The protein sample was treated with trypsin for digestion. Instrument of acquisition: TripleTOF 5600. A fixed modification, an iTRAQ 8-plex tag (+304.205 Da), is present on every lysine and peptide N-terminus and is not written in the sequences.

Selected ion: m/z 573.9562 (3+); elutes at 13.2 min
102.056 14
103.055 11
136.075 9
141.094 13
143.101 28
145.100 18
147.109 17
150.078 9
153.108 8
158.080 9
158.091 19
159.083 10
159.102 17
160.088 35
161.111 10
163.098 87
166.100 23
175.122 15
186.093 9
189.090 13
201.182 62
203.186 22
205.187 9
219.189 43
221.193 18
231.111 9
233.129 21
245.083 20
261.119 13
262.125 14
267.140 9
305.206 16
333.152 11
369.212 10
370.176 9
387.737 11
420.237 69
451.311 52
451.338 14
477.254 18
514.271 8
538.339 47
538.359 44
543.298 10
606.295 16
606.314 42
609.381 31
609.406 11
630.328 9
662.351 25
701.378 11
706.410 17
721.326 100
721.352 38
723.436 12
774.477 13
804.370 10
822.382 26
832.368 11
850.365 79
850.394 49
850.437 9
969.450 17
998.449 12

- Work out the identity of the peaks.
  451.311 is y1, 538.359 is y2, 609.381 is y3, 723.436 is y4, 420.237 is b1, 477.254 is b2, 606.295 is b3, 721.326 is b4, 850.365 is b5, 706.410 is y4-NH3, 832.368 is b5-H2O, 333.152 is internal FNA

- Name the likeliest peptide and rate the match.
  DGEDEFNASK (prob. 0.99)